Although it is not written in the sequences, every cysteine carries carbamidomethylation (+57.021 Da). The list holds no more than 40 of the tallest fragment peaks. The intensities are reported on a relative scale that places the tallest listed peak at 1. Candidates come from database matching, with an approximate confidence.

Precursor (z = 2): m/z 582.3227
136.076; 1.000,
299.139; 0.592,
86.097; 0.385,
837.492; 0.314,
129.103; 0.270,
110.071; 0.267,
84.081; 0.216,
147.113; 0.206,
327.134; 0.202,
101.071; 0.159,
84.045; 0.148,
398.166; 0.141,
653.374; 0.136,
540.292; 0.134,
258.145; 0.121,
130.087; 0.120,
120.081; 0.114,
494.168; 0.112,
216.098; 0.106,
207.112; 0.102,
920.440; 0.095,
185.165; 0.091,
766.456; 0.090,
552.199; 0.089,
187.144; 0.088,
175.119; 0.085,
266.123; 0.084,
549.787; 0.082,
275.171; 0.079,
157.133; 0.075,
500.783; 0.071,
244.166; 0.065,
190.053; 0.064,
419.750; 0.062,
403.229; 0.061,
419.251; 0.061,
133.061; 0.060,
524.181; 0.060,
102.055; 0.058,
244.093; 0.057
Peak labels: {"Imm-Y": 136.076, "a2": 299.139, "Imm-L/I": 86.097, "y7": 837.492, "y1-H2O": 129.103, "Imm-H": 110.071, "Imm-K-NH3": 84.081, "y1": 147.113, "b2": 327.134, "Imm-Q": 101.071, "Imm-Q-NH3": 84.045, "b3": 398.166, "y5": 653.374, "y4": 540.292, "y2-NH3": 258.145, "y1-NH3": 130.087, "y6": 766.456, "HQ internal": 266.123, "y2": 275.171, "y8++": 500.783, "y7++ iso1": 419.750, "y3": 403.229, "y7++": 419.251}
Sequence: YYALLHQQK
Probability correct: 90%
Modifications: none
Molecular formula: C55H82N14O14
Calculated mass: 1162.6135 Da
Precursor mass error: +14.9 ppm
Share of listed intensity explained: 78%
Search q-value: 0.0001
Precursor neutral mass: 1162.631 Da

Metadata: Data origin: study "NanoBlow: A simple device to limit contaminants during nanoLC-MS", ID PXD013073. The origin of the sample is Mus musculus. Whole mouse brain lysed in SDC, reduced/alkylated, trypsin digested, HLB-SPE cleanup; Easy-nLC 1000 with 7 cm C18-AQ column, 12 or 120 min gradients, Q Exactive positive mode, top-15 DDA HCD. Experimental condition: material: brain tryptic digest; dose: 100 ng peptide injected. Proteins were digested with trypsin. The instrument in this experiment was Q Exactive; ions were fragmented by HCD.